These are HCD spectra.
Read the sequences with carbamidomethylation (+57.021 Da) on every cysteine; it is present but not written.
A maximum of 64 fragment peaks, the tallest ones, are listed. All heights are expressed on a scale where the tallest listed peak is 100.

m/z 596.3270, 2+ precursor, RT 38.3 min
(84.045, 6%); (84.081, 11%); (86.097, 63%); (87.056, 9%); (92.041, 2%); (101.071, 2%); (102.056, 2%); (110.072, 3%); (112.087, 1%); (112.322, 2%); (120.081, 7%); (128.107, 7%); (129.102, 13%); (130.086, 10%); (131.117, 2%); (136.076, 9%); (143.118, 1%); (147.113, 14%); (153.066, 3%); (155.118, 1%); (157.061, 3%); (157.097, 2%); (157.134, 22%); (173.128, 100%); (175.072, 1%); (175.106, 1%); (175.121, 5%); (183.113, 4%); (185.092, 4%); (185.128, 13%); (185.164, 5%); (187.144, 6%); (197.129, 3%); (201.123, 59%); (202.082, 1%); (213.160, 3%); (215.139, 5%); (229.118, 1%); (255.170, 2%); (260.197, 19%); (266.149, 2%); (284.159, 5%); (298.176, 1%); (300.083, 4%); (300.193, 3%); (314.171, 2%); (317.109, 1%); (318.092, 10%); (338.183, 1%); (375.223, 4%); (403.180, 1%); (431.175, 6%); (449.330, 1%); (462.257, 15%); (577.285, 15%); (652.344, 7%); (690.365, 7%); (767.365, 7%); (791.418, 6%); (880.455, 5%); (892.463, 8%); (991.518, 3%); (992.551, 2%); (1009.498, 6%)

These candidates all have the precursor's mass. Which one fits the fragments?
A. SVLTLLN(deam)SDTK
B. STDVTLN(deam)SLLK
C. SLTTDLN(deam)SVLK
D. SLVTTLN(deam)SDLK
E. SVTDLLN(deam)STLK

Selected: D, SLVTTLN(deam)SDLK. Totals of matched b and y ions: 4 for A, 3 for B, 4 for C, 11 for D and 3 for E.

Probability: 99%
What each peak is: 84.081 imm. K-NH3, 86.097 imm. L/I, 129.102 y1-H2O, 130.086 y1-NH3, 147.113 y1, 173.128 a2, 183.113 b2-H2O, 185.164 internal-LV-CO, 187.144 internal-TL-CO, 197.129 internal-TL-H2O, 201.123 b2, 213.160 internal-LV, 215.139 internal-TL, 229.118 internal-LN(deam), 260.197 y2, 300.083 internal-N(deam)SD-H2O, 300.193 b3, 318.092 internal-N(deam)SD, 375.223 y3, 431.175 internal-LN(deam)SD, 462.257 y4, 577.285 y5, 690.365 y6, 791.418 y7, 892.463 y8, 991.518 y9